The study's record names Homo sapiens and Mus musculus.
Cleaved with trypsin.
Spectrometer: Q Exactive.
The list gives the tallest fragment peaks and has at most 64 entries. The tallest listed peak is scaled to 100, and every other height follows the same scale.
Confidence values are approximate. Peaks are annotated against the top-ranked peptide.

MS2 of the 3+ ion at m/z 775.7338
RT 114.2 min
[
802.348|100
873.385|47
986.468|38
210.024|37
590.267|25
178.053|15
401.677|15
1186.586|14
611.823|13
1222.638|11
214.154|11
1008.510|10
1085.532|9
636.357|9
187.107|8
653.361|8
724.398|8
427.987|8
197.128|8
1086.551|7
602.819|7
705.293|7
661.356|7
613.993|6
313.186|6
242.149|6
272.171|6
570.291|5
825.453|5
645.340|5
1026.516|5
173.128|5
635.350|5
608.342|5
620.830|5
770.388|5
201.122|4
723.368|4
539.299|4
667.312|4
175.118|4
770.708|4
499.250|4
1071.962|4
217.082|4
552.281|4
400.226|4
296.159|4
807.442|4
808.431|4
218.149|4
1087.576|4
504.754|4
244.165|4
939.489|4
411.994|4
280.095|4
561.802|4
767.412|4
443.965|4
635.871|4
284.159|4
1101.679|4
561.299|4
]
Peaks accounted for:
y1: 175.12
y2: 272.17
y5: 590.27
y6: 705.29
y7: 802.35
y7²⁺: 401.68
y8: 873.39
y9: 986.47
y10: 1085.53
y11: 1186.59
b2: 242.15
b3: 313.19
b7: 653.36
b8: 724.40
b9: 825.45
b11: 939.49
b12: 1026.52
b3-NH3: 296.16
b7-H2O: 635.35
b9-H2O: 807.44
b12-H2O: 1008.51
b14-H2O: 1222.64
a2: 214.15
int SI-CO: 173.13
int PV: 197.13
int SI: 201.12
ID: QIASGPVATGGSITVLAPDSCQPR (firm)
Molecular formula: C98H165N29O34S
Calculated mass: 2324.1794 Da
Error: +0.1 ppm
Intensity explained: 62%
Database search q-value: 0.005
Measured neutral mass: 2324.180 Da